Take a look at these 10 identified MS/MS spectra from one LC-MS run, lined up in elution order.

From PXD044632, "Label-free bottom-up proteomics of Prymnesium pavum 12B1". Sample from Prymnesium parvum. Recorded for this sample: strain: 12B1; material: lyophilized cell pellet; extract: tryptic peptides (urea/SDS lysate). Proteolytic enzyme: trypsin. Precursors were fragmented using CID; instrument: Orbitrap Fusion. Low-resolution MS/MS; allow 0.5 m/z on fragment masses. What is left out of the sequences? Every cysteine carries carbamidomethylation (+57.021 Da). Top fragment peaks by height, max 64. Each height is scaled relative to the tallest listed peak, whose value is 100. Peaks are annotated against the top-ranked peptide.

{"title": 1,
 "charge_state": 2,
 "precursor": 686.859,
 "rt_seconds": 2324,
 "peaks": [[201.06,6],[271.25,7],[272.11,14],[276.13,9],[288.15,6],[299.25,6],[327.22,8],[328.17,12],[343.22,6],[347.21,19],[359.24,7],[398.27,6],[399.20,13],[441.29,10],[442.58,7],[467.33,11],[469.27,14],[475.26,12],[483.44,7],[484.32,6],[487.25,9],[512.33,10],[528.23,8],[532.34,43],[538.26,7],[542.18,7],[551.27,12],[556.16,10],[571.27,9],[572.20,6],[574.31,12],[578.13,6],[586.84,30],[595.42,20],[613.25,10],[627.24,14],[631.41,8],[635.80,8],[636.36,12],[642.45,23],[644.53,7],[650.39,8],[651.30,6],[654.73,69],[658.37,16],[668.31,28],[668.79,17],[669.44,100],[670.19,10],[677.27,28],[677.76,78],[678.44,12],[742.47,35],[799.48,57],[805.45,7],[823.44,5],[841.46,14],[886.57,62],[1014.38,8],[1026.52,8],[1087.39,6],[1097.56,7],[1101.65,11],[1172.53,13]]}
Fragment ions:
- y2, 276.13
- y3, 347.21
- y4, 475.26
- y5, 532.34
- y7, 742.47
- y8, 799.48
- y9, 886.57
- y11, 1101.65
- y11++, 551.27
- y12, 1172.53
- y12++, 586.84
- y13++, 636.36
- b2, 201.06
- b3, 272.11
- b4, 359.24
- b5, 487.25
- b6, 574.31
- b7, 631.41
- b9, 841.46
- b11, 1026.52
- b12, 1097.56
- b5-H2O, 469.27
- b7-H2O, 613.25
- b9-H2O, 823.44
- prec-H2O++, 677.76
Proposed peptide: TVASQSGPLGQATR
Chance of being right: 0.99
Mods: none
Cleavages seen: 11 of 13
Protein's organism: Prymnesium parvum

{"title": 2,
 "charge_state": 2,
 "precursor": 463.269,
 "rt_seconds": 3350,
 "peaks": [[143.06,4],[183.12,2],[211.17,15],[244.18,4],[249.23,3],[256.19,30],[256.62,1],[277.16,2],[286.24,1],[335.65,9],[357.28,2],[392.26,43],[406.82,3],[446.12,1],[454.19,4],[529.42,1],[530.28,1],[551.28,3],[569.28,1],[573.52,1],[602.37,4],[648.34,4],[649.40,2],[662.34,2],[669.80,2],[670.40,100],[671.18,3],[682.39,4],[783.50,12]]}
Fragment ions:
- y2, 244.18
- y3, 357.28
- y6, 670.40
- y6++, 335.65
- y7, 783.50
- y7++, 392.26
- b2, 143.06
- b3, 256.19
- b6, 569.28
- b7, 682.39
- b6-H2O, 551.28
Proposed peptide: AALPTDLPK
Chance of being right: 0.99
Mods: none
Cleavages seen: 4 of 8
Protein's organism: Prymnesium parvum

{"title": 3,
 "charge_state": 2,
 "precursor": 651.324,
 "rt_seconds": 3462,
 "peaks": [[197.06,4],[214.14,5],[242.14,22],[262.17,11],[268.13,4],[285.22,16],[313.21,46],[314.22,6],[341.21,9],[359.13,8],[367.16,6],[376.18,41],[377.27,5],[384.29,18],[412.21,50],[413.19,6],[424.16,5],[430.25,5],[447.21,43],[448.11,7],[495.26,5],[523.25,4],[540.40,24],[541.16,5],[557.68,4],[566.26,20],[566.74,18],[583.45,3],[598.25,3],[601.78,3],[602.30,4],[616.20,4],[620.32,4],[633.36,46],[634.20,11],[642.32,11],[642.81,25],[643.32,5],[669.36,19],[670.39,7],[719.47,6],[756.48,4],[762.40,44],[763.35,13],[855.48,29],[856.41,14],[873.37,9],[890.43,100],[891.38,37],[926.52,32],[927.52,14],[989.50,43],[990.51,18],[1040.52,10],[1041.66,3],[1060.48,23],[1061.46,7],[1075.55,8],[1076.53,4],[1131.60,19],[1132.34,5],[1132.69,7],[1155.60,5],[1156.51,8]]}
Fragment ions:
- y2, 262.17
- y3, 376.18
- y4, 447.21
- y5, 633.36
- y6, 762.40
- y7, 890.43
- y8, 989.50
- y8++, 495.26
- y9, 1060.48
- y10, 1131.60
- y10++, 566.26
- y11++, 601.78
- b3, 242.14
- b4, 313.21
- b5, 412.21
- b6, 540.40
- b7, 669.36
- b8, 855.48
- b9, 926.52
- b10, 1040.52
- b11, 1155.60
- y3-NH3, 359.13
- y4-NH3, 430.25
- y7-NH3, 873.37
- b6-NH3, 523.25
- a3, 214.14
- a4, 285.22
- a5, 384.29
- prec-H2O++, 642.32
- y3 13C, 377.27
- b5 13C, 413.19
- y4 13C, 448.11
- y5 13C, 634.20
- b7 13C, 670.39
- y6 13C, 763.35
- b8 13C, 856.41
- y7 13C, 891.38
- b9 13C, 927.52
- y8 13C, 990.51
- b10 13C, 1041.66
- y9 13C, 1061.46
Proposed peptide: VAAAVQEWANDK
Chance of being right: 0.99
Mods: none
Cleavages seen: 11 of 11
Protein's organism: Prymnesium parvum

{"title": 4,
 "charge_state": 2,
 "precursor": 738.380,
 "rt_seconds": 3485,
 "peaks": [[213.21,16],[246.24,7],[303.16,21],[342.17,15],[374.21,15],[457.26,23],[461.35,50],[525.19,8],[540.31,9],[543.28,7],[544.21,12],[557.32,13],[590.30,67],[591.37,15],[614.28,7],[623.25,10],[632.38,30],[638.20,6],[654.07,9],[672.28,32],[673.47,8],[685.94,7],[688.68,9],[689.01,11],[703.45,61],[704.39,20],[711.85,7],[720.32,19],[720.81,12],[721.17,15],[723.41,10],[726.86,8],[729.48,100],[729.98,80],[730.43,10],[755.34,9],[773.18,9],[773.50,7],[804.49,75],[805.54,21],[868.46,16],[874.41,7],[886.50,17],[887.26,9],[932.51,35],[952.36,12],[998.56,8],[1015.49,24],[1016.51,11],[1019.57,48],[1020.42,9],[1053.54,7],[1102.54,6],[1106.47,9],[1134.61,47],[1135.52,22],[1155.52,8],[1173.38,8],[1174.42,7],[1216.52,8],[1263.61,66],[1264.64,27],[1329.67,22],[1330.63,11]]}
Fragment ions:
- y2, 246.24
- y3, 303.16
- y4, 374.21
- y5, 461.35
- y6, 590.30
- y7, 703.45
- y8, 804.49
- y9, 932.51
- y10, 1019.57
- y11, 1134.61
- y12, 1263.61
- y12++, 632.38
- y13++, 689.01
- b2, 213.21
- b3, 342.17
- b4, 457.26
- b5, 544.21
- b6, 672.28
- b7, 773.50
- b8, 886.50
- b9, 1015.49
- b10, 1102.54
- b13, 1329.67
- b7-H2O, 755.34
- b8-H2O, 868.46
- b9-NH3, 998.56
- b11-H2O, 1155.52
- prec-H2O++, 729.48
- y6 13C, 591.37
- b6 13C, 673.47
- y7 13C, 704.39
- y8 13C, 805.54
- b9 13C, 1016.51
- y10 13C, 1020.42
- y11 13C, 1135.52
- y12 13C, 1264.64
- b13 13C, 1330.63
Proposed peptide: VLEDSQTLESAGVK
Chance of being right: 0.99
Mods: none
Cleavages seen: 13 of 13
Protein's organism: Prymnesium parvum

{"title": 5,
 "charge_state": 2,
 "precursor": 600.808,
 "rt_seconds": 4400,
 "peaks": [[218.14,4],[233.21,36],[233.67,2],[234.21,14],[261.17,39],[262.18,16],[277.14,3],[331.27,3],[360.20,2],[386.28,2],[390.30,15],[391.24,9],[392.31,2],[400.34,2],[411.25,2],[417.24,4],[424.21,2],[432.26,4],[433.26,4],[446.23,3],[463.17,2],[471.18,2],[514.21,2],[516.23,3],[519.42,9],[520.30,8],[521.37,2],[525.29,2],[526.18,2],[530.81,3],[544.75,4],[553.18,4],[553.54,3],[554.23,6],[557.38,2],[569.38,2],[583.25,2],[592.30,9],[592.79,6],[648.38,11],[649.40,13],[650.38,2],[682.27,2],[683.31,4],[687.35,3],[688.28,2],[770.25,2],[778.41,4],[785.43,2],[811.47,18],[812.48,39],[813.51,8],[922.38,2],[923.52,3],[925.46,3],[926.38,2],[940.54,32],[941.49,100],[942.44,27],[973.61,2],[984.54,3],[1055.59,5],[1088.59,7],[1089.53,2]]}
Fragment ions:
- y2, 218.14
- y3, 331.27
- y4, 432.26
- y5, 519.42
- y6, 648.38
- y7, 811.47
- y8, 940.54
- b2, 261.17
- b3, 390.30
- b4, 553.18
- b5, 682.27
- y8-NH3, 923.52
- a2, 233.21
- a4, 525.29
Proposed peptide: LFEYESTLAK
Chance of being right: 0.99
Mods: none
Cleavages seen: 7 of 9
Protein's organism: Prymnesium parvum

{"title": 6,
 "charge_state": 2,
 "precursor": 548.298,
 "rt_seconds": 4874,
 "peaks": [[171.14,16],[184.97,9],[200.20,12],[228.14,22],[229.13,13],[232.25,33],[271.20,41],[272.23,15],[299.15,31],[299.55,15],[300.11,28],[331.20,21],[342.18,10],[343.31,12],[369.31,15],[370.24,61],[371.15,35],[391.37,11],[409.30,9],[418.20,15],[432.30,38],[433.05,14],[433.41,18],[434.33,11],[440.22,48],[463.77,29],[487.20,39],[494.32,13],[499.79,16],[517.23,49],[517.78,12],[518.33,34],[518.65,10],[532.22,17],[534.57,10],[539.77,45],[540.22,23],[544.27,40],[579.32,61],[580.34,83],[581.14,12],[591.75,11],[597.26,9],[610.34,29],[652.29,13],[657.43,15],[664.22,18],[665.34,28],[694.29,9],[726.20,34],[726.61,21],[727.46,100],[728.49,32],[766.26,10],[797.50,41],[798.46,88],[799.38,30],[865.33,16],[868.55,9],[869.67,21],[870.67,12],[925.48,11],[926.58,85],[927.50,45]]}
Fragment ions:
- y2, 232.25
- y3, 331.20
- y4, 432.30
- y5, 579.32
- y7, 797.50
- y8, 868.55
- y9, 925.48
- b2, 171.14
- b3, 228.14
- b4, 299.15
- b5, 370.24
- b6, 517.23
- b7, 664.22
- a3, 200.20
- a4, 271.20
- a5, 342.18
Proposed peptide: VAGAAFFTVGR
Chance of being right: 0.99
Mods: none
Cleavages seen: 8 of 10
Protein's organism: Prymnesium parvum

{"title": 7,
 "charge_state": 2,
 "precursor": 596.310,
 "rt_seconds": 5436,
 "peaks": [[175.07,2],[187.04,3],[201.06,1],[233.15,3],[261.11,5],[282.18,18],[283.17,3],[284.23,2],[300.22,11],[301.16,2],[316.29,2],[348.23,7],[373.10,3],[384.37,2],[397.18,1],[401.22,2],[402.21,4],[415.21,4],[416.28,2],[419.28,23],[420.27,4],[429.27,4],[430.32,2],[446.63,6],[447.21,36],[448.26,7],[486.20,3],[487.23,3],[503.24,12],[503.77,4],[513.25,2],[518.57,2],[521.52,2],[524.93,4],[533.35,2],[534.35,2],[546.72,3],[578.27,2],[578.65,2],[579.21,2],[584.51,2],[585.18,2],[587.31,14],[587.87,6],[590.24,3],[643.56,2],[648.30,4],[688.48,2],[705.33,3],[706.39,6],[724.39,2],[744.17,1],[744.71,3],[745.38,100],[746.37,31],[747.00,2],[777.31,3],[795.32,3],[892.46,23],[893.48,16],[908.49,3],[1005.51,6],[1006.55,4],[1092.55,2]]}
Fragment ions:
- y3, 419.28
- y6, 648.30
- y7, 745.38
- y8, 892.46
- y9, 1005.51
- y9++, 503.24
- y10, 1092.55
- b2, 187.04
- b3, 300.22
- b4, 447.21
- y3-NH3, 402.21
- b3-H2O, 282.18
- b4-H2O, 429.27
- prec-H2O++, 587.31
- y3 13C, 420.27
- b4 13C, 448.26
- y7 13C, 746.37
- y8 13C, 893.48
- y9 13C, 1006.55
Proposed peptide: VSIFPDGGIMR
Chance of being right: 0.99
Mods: none
Cleavages seen: 6 of 10
Protein's organism: Prymnesium parvum

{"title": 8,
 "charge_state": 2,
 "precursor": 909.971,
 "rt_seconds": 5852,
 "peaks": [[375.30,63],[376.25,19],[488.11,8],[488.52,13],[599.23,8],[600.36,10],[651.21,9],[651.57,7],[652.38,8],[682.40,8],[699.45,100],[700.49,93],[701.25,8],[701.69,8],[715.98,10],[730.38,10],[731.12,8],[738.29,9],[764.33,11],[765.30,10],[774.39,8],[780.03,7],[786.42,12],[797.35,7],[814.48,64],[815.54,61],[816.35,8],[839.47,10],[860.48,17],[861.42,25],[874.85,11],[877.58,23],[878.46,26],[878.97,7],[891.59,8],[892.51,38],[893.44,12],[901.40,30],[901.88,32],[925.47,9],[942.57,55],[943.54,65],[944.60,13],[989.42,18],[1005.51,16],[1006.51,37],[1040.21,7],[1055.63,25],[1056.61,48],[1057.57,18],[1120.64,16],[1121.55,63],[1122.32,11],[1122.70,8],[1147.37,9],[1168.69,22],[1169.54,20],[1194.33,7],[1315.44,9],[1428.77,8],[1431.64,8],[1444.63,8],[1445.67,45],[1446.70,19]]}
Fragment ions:
- y3, 375.30
- y6, 699.45
- y7, 814.48
- y8, 942.57
- y9, 1055.63
- y10, 1168.69
- y13++, 780.03
- b5, 651.21
- b6, 764.33
- b7, 877.58
- b8, 1005.51
- b9, 1120.64
- b12, 1444.63
- y6-NH3, 682.40
- y7-NH3, 797.35
- y8-NH3, 925.47
- b7-NH3, 860.48
- prec-NH3++, 901.88
- y3 13C, 376.25
- y10 13C, 1169.54
Proposed peptide: IFENM[Oxidation]LLQDPNISIR
Chance of being right: 0.99
Mods: oxidation on M5
Cleavages seen: 7 of 14
Protein's organism: Prymnesium parvum

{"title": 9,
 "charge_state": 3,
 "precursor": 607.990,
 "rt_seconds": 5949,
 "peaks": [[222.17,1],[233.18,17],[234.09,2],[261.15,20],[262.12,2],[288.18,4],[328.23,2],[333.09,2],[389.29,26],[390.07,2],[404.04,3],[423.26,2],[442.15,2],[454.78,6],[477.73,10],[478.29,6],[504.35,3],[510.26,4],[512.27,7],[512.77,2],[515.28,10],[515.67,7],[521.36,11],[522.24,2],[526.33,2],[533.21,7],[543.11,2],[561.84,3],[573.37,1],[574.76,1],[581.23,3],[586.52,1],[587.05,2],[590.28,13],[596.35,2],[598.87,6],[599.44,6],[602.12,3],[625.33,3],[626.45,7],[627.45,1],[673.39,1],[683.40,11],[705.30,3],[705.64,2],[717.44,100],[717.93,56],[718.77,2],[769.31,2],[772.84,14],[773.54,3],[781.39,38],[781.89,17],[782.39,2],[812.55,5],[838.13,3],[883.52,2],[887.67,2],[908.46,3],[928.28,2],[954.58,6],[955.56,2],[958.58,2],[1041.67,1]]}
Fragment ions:
- y3, 478.29
- y4, 625.33
- y7, 908.46
- y7++, 454.78
- y8++, 512.27
- y9++, 561.84
- y12++, 717.44
- y13++, 781.39
- y13+++, 521.36
- y14++, 838.13
- b2, 261.15
- b3, 389.29
- y13-H2O+++, 515.28
- b6-NH3, 683.40
- b11-H2O++, 590.28
- a2, 233.18
- b9-H2O++ or b9-NH3++, 477.73
- y13-H2O++ or y13-NH3++, 772.84
Proposed peptide: FLQPLTVDGPEFFRR
Chance of being right: 0.99
Mods: none
Cleavages seen: 8 of 14
Protein's organism: Prymnesium parvum

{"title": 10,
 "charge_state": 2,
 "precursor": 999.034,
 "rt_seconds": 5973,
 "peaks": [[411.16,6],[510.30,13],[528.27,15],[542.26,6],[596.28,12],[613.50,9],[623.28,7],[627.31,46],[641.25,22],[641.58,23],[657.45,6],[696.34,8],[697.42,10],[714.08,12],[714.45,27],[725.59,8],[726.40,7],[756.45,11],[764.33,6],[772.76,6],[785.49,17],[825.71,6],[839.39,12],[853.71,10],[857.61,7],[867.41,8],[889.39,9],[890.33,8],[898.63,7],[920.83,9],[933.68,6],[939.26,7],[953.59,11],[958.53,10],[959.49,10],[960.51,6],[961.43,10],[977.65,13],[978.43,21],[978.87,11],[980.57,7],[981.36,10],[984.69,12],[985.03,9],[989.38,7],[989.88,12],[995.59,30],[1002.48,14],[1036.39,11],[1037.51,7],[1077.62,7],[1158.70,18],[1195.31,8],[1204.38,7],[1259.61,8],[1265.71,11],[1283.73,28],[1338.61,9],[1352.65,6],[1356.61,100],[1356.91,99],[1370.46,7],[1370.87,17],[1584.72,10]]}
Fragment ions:
- y6, 627.31
- y7, 714.45
- y8, 785.49
- y9, 898.63
- y10, 995.59
- y11, 1158.70
- y12, 1259.61
- y13, 1356.61
- y15, 1584.72
- y16++, 857.61
- b5, 528.27
- b6, 641.58
- b8, 839.39
- b9, 1002.48
- b12, 1283.73
- b13, 1370.87
- y7-H2O, 696.34
- y7-NH3, 697.42
- y10-H2O, 977.65
- b5-H2O, 510.30
- b6-H2O, 623.28
- b12-H2O, 1265.71
- b13-H2O, 1352.65
- a6, 613.50
- prec-H2O++, 989.88
Proposed peptide: AVLEDLPTYPLASPANVAR
Chance of being right: 0.99
Mods: none
Cleavages seen: 11 of 18
Protein's organism: Prymnesium parvum